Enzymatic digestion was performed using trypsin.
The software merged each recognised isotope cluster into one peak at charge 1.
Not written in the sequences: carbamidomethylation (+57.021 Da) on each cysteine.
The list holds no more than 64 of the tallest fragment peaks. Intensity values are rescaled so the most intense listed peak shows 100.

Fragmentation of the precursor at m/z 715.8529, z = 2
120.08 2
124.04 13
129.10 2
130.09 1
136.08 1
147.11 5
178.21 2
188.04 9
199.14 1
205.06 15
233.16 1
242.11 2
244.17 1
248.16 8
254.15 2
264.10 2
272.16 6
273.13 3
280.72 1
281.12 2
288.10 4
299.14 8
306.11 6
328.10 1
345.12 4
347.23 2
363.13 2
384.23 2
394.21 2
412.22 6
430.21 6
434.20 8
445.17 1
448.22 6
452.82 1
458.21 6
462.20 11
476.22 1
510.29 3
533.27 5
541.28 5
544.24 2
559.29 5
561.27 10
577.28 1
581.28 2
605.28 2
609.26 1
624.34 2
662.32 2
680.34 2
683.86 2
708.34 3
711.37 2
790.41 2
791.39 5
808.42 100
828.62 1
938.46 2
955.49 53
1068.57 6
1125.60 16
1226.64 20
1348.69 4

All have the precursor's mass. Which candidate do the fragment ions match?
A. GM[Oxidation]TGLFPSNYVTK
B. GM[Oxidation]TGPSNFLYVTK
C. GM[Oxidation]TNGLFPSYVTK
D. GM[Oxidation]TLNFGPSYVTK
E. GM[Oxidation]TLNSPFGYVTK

A. For the b and y ions, the match counts are 15 for A, 10 for B, 8 for C, 8 for D and 8 for E.

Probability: 0.99
Ion assignments: 147.11 [y1 +K]; 248.16 [y2 +T]; 347.23 [y3 +V]; 510.29 [y4 +Y]; 624.34 [y5 +N]; 711.37 [y6 +S]; 808.42 [y7 +P]; 955.49 [y8 +F]; 1068.57 [y9 +L]; 1125.60 [y10 +G]; 1226.64 [y11 +T]; 205.06 [b2 +GM[Oxidation]]; 306.11 [b3 +T]; 363.13 [b4 +G]; 476.22 [b5 +L]; 129.10 [y1-H2O]; 130.09 [y1-NH3]; 790.41 [y7-H2O]; 791.39 [y7-NH3]; 938.46 [y8-NH3]; 242.11 [b3-CH4SO]; 288.10 [b3-H2O]; 299.14 [b4-CH4SO]; 345.12 [b4-H2O]; 412.22 [b5-CH4SO]; 458.21 [b5-H2O]; 605.28 [b6-H2O]; 448.22 [a5]; 683.86 [prec-CH4SO++]; 254.15 [int(TGL-H2O)]; 272.16 [int(TGL)]; 462.20 [int(PSNY)]; 561.27 [int(PSNYV)]; 120.08 [imm(F)]; 136.08 [imm(Y)]